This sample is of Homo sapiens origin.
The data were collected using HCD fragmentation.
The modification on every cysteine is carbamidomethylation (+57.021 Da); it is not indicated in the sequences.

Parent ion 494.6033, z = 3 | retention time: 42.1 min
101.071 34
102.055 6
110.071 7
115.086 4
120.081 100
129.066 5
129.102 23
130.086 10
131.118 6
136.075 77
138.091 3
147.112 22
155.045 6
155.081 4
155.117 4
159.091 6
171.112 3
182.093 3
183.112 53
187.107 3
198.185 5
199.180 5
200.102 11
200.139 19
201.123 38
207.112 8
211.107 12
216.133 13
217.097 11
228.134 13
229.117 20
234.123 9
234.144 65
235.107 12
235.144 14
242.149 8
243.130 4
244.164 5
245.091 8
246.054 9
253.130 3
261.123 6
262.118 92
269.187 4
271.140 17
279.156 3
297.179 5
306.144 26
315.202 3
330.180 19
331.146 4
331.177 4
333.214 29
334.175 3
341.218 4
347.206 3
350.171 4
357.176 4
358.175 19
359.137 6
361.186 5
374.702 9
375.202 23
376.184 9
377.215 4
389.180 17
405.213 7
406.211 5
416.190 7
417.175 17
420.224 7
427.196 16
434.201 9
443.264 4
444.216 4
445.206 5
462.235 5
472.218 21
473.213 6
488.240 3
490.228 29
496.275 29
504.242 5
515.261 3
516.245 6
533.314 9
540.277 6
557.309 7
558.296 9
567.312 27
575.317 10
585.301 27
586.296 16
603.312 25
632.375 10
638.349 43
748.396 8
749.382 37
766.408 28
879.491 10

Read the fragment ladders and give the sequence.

The precursor ion at m/z 494.6033 carries charge 3+, so its neutral mass is 1480.788 Da.

Stepping through the y ions from the C-terminus, beginning from water plus a proton (19.018):
y1 147.112: +128.094 = K
y2 234.144: +87.032 = S
y3 333.214: +99.070 = V
y4 496.275: +163.061 = Y
y5 567.312: +71.037 = A
y6 638.349: +71.037 = A
y7 766.408: +128.059 = Q
y8 879.491: +113.083 = L/I
Remaining mass between the last y ion and MH+: 602.30 = unidentified residues

In the b series, reading runs from the N-terminus and begins at a proton (1.007):
b2 229.117: +228.110 = a gap that fits D + L/I, or E + V, or M + P (order open)
b3 376.184: +147.067 = F
b4 490.228: +114.044 = N
b5 603.312: +113.084 = L/I

What the steps support is {228.110}FNLLQAAYVSK; they leave the rest open. Read L as L or I.

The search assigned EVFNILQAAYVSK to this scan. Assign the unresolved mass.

- EV: calculated 228.111, observed 228.110
The peptide's calculated mass is 1480.793 Da.

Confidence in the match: 99%
Explained peaks: 120.081 imm F, 262.118 internal FN, 136.075 imm Y, 234.144 y2, 638.349 y6, 201.123 a2, 749.382 y7-NH3, 101.071 imm Q, 333.214 y3, 496.275 y4, 490.228 b4, 766.408 y7, 585.301 b5-H2O, 567.312 y5, 306.144 internal AAY, 603.312 b5, 375.202 internal FNI, 129.102 y1-H2O, 147.112 y1, 472.218 b4-H2O, 229.117 b2, 200.139 internal NI-CO, 358.175 b3-H2O, 271.140 internal QAA, 216.133 y2-H2O, 228.134 internal NI, 211.107 b2-H2O, 235.107 internal AY, 200.102 internal QA, 879.491 y8, 130.086 y1-NH3, 575.317 a5, 434.201 internal QAAY, 374.702 y7-H2O++, 234.123 internal FN-CO, 376.184 b3, 748.396 y7-H2O, 207.112 internal AY-CO, 242.149 internal LQ, 405.213 internal AAYV, 102.055 a1, 361.186 internal VFN, 462.235 a4, 341.218 internal NIL, 350.171 internal YVS, 187.107 internal VS, 334.175 internal AYV, 315.202 y3-H2O